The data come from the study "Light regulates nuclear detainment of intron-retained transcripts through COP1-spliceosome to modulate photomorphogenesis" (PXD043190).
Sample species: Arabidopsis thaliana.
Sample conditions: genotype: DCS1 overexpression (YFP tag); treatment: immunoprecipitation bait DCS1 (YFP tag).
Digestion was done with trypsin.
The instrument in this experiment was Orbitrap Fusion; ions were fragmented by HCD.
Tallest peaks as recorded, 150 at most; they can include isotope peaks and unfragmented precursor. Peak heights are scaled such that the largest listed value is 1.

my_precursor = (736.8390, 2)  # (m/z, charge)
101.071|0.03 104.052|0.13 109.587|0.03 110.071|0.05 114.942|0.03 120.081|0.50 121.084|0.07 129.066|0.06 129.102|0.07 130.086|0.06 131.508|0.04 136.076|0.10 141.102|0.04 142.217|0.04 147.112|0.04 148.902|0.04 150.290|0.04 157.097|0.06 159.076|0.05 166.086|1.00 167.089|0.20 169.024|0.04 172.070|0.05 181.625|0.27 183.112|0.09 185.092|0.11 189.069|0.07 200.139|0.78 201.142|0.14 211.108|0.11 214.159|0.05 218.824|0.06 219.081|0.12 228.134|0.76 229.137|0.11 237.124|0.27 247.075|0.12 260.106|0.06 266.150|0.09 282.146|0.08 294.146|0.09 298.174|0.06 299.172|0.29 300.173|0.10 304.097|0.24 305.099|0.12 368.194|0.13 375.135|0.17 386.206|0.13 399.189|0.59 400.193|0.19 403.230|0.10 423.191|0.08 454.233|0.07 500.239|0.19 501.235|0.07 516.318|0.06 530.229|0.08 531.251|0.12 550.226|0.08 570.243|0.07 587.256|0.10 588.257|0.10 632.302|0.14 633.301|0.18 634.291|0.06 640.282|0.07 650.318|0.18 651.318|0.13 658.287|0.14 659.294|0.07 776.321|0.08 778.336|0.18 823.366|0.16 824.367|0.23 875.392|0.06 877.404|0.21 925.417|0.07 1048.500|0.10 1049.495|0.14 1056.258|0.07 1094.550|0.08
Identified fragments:
y1 +F 166.086
y2 +A 237.124
y3 +G 294.146
y8 823.366
b2 +NL 228.134
b3 +A 299.172
b4 +S 386.206
b6 +YT 650.318
b10 1048.500
b2-NH3 211.108
b3-NH3 282.146
b4-H2O 368.194
b5-H2O 531.251
b6-H2O 632.302
a2 200.139
int GA-CO 101.071
int GA 129.066
int PS-CO 157.097
int AS 159.076
int PS 185.092
int MG 189.069
int DM-CO 219.081
int DM 247.075
int MGA 260.106
int DMG 304.097
int DMGA 375.135
int PSVD 399.189
int ASYT 423.191
int PSVDM 530.229
imm(M) 104.052
imm(F) 120.081
imm(Y) 136.076
imm(F) iso1 121.084
y1 iso1 167.089
a2 iso1 201.142
b2 iso1 229.137
b3 iso1 300.173
int PSVD iso1 400.193
b6 iso1 651.318
Assignment: NLASYTPSVDMGAF
Probability: 99%
Not ruled out: none
Modified residues: none
Elemental formula: C65H97N15O22S
Precursor error: -1.3 ppm
Bond coverage: 8 of 13
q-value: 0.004
From protein: Large ribosomal subunit protein uL13c (RPL13, Q9SYL9)
Residues: 130-143
Organism: Arabidopsis thaliana
Specificity: one end was not made by the enzyme
Residues whose order the peaks leave open: N1-L2, Y5-T6, P7-D10